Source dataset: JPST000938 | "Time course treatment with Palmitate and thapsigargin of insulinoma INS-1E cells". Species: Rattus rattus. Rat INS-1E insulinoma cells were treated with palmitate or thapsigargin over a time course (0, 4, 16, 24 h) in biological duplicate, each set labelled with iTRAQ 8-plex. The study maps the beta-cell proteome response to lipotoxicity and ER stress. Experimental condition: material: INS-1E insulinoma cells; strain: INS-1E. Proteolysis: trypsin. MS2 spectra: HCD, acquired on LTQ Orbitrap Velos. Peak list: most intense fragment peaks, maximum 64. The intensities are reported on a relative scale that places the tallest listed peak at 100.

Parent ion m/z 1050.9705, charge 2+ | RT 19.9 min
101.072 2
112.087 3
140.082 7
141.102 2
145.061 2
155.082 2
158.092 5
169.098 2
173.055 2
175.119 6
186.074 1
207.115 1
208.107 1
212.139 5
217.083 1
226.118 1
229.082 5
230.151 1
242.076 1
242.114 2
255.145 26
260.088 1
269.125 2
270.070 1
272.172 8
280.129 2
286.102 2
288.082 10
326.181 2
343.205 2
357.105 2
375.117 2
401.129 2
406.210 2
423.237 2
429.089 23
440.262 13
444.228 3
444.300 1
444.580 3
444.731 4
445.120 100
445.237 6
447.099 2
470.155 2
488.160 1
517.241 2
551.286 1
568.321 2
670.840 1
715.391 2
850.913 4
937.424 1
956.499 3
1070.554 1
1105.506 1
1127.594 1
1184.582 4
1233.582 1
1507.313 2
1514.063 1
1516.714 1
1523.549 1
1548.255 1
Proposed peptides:
1. [+42.0106]-ADGDSGSERGGGGPGSFQPAPR (confident)
Mods: acetylation on the N-terminus
Monoisotopic mass: 2099.9257 Da
Intensity explained: 40%
Cleavages seen: 14 of 21
Measured neutral mass: 2099.926 Da
Residues the ladder does not order: A1-D2, G6-E8, P14-S16
Labelled peaks: 255.145 = y2-NH3, 440.262 = y4, 288.082 = internal DGD, 272.172 = y2, 175.119 = y1, 229.082 = b2, 158.092 = y1-NH3, 1184.582 = y13, 850.913 = y18(2+), 444.228 = internal FQPA, 956.499 = y9, 112.087 = R-NH3 immonium, 286.102 = b3, 517.241 = internal PGSFQ, 326.181 = y3-NH3, 715.391 = y6, 423.237 = y4-NH3, 242.114 = internal PGS, 568.321 = y5, 101.072 = Q immonium, 470.155 = b5-H2O, 343.205 = y3, 401.129 = b4, 375.117 = internal DGDS, 269.125 = internal GGGP, 670.840 = y14(2+), 260.088 = internal GDS, 488.160 = b5, 242.076 = internal GDS-H2O, 551.286 = y5-NH3, 1070.554 = y11